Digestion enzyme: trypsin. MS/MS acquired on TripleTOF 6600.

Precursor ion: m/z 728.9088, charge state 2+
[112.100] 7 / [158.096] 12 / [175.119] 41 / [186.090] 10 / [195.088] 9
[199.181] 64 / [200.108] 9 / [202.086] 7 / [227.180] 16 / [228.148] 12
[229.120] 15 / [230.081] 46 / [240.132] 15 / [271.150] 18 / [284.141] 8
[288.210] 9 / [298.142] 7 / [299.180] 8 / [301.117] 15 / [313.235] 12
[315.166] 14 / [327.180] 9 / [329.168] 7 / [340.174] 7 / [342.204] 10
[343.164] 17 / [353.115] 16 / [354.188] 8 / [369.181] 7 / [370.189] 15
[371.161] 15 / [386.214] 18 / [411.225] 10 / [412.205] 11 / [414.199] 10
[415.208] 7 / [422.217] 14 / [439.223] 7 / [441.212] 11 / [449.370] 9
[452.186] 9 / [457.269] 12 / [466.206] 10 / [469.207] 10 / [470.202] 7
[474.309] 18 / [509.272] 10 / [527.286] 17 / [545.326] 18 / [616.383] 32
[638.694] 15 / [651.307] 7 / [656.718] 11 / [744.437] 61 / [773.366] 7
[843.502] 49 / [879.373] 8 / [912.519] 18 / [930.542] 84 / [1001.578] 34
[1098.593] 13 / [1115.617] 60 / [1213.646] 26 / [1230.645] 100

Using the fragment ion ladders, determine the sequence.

For precursor m/z 728.9088 and charge 2+: neutral mass 1455.803 Da.

Stepping through the y ions from the C-terminus, beginning from water plus a proton (19.018):
y1 175.119: +156.101 = R
y ion 474.309: +299.190 = an unread stretch
y ion 616.383: +142.074 = perhaps A + A
y ion 744.437: +128.054 = Q
y ion 843.502: +99.065 = V
y ion 930.542: +87.040 = S
y ion 1001.578: +71.036 = A
y ion 1115.617: +114.039 = N
y ion 1230.645: +115.028 = D
Gap from the last y ion to MH+: 226.17 = perhaps L/I + L/I

b ions read from the N-terminal end; the starting point is a proton (1.007):
b2 227.180: +226.173 = perhaps L/I + L/I
b3 342.204: +115.024 = D
b5 527.286: +185.082 = a mass that would fit A + N, or G + Q

Partial sequence: (226.173 Da)DNASVQ(142.074 Da)(299.190 Da)R.

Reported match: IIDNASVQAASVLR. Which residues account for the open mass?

Gap 226.173 -> II (226.168)
Gap 142.074 -> AA (142.074)
Gap 299.190 -> SVL (299.185)
The peptide's calculated mass is 1455.805 Da.

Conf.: 99%
Peak annotations: 175.12 is y1+; 474.31 is y4+; 616.38 is y6+; 744.44 is y7+; 843.50 is y8+; 930.54 is y9+; 1001.58 is y10+; 1115.62 is y11+; 1230.65 is y12+; 227.18 is b2+; 342.20 is b3+; 527.29 is b5+; 457.27 is y4-NH3+; 912.52 is y9-H2O+; 1098.59 is y11-NH3+; 439.22 is b4-NH3+; 509.27 is b5-H2O+; 199.18 is a2+; 186.09 is int(NA); 229.12 is int(ID); 301.12 is int(DNA); 315.17 is int(SVQ); 343.16 is int(IDN); 414.20 is int(IDNA)